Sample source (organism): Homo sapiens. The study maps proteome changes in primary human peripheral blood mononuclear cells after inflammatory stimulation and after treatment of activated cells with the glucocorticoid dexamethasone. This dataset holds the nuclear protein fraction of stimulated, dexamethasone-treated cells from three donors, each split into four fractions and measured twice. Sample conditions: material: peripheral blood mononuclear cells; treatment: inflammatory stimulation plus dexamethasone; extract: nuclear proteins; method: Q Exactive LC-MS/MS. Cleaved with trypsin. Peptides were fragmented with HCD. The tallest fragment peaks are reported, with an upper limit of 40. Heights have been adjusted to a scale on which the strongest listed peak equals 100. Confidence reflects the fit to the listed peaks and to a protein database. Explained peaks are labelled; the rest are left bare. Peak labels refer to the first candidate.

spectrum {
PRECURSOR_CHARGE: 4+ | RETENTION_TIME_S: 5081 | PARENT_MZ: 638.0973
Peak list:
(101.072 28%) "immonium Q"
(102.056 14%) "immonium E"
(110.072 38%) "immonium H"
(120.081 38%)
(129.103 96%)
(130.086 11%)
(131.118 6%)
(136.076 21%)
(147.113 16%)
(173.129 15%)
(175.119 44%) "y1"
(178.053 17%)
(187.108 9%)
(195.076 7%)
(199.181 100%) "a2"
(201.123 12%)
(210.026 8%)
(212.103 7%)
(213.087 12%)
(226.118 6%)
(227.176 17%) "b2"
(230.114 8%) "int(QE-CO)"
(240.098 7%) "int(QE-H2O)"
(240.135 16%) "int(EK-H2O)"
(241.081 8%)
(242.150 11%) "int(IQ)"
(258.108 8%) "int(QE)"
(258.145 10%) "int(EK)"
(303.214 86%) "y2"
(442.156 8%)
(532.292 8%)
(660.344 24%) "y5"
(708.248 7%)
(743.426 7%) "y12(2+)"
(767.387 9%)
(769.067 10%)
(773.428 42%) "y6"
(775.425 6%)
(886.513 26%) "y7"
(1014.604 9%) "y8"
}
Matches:
#1 LIQESDQHLKDVEKILQNDKR: 90%
Calculated mass: 2548.3609 Da; Intensity explained: 60%; Cleavages seen: 8 of 20; Protein match: Transcription elongation regulator 1 (TCERG1, O14776); Position in protein: 1036-1056; Neutral mass: 2548.360 Da; Order not shown by the fragments: Q3-L9, K10-E13, Q17-D19